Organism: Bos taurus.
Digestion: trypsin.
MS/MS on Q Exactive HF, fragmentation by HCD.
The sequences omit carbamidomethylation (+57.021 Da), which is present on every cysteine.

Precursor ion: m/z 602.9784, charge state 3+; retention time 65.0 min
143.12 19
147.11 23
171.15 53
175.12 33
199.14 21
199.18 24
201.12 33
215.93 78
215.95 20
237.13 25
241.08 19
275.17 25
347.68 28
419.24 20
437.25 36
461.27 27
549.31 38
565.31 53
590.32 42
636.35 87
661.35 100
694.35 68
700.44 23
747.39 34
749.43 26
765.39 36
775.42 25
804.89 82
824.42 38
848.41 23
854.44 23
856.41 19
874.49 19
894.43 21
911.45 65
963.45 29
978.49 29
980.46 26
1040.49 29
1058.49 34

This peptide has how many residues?
16 residues long.

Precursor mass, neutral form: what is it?
The value is 1805.913 Da, the product of (m/z − 1.00728) and 3.

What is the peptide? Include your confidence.
VVDEREQMAISGGFIR (confidence 99%)

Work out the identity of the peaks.
a2 171.15
y1 175.12
b2 199.14
y5 549.31
y6 636.35
y13^2+ 747.39
y7 749.43
y14^2+ 804.89
y15^2+ 854.44
b7 856.41
b9-18 1040.49
b9 1058.49
Likely also present: HVSIQEAESYAESVGAK, charge 3, m/z 602.30; its peaks: y1 147.11, b2 237.13, y3 275.17, b4 437.25, y5 461.27, b5 565.31, y7 661.35, b6 694.35, b7 765.39, y8 824.42, b8 894.43, y9 911.45